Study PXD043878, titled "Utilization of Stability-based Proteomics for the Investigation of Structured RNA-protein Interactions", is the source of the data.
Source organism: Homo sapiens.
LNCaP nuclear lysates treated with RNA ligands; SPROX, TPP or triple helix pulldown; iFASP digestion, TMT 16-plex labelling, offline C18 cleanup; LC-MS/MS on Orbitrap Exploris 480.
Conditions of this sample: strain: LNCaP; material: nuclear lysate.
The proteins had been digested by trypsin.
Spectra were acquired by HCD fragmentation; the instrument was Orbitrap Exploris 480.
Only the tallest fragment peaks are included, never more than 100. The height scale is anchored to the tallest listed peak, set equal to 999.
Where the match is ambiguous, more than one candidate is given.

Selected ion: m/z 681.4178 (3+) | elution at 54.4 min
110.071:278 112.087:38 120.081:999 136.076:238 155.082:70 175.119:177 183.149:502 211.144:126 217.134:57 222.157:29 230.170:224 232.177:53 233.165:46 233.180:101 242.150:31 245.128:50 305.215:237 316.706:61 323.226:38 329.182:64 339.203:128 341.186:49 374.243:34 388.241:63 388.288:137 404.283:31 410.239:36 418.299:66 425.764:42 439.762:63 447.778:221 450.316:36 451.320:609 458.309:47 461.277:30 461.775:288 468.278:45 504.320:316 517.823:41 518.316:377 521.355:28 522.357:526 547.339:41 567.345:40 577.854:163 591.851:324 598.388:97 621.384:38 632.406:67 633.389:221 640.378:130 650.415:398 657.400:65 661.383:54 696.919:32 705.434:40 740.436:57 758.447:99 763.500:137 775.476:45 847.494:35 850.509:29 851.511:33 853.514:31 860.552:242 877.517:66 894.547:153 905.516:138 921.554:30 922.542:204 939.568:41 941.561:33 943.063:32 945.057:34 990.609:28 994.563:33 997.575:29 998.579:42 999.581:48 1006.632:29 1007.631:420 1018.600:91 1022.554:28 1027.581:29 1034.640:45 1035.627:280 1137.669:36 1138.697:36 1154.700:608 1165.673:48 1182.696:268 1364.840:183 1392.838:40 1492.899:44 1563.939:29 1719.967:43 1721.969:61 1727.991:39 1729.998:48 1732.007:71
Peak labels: 112.087 imm. R-17 | 120.081 imm. F | 183.149 PI-28 internal | 211.144 PI internal | 217.134 FP-28 internal | 242.150 IQ internal | 245.128 FP internal | 305.215 tag ion | 339.203 PIQ internal | 388.241 b5^2+ | 410.239 PIQA internal | 451.320 y1 | 461.277 VTFL internal | 461.775 b6^2+ | 504.320 y6^2+ | 518.316 b7^2+ | 522.357 y2 | 591.851 b8^2+ | 632.406 y3-18 | 633.389 y3-17 | 640.378 b9^2+ | 650.415 y3 | 657.400 b4-17 | 696.919 b10^2+ | 758.447 b5-17 | 763.500 y4 | 775.476 b5 | 860.552 y5 | 894.547 a6 | 905.516 b6-17 | 922.542 b6 | 1007.631 a7 | 1018.600 b7-17 | 1035.627 b7 | 1154.700 a8 | 1165.673 b8-17 | 1182.696 b8 | 1364.840 a10 | 1392.838 b10
First choice: (tmtpro)-GRGVTFLFPIQAK(tmtpro) (confidence 0.99)
Modifications: a TMTpro tag on the N-terminus and a TMTpro tag on K13
Elemental formula: C84[13C]14H158N20[15N]4O22
Monoisotopic mass: 2041.2334 Da
Explained intensity: 69%
Bonds covered: 8 of 12
Measured neutral mass: 2041.232 Da